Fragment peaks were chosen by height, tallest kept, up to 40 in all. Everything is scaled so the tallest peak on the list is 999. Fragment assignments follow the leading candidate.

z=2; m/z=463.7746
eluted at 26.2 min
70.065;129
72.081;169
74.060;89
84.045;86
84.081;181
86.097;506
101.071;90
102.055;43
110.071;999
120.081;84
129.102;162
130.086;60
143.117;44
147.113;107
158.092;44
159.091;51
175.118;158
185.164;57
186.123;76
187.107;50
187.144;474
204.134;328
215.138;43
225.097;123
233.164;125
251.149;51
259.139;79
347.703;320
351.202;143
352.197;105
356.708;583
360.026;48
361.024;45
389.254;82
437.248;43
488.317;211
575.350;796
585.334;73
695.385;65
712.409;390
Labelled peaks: y1 (175.12) | y4 (488.32) | y5 (575.35) | y6 (712.41) | y6++ (356.71) | b2 (215.14) | b3 (352.20) | y1-NH3 (158.09) | y6-NH3 (695.39) | y6-H2O++ (347.70) | a1 (74.06) | a2 (187.14) | int. HS (225.10) | int. LH (251.15) | imm(L/I) (86.10) | imm(H) (110.07)
Candidates:
  TLHSILSR, 95%
Modifications: none
Monoisotopic mass: 925.5345 Da
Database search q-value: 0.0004
Observed mass: 925.535 Da
Residues the ladder does not order: T1-L2, I5-S7

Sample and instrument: Sampled organism(s): Mytilus edulis. Sample conditions: material: digestive gland mitochondria; extract: phosphoprotein enrichment; treatment: normoxic control. The digest was prepared with trypsin. MS/MS acquired on Q Exactive.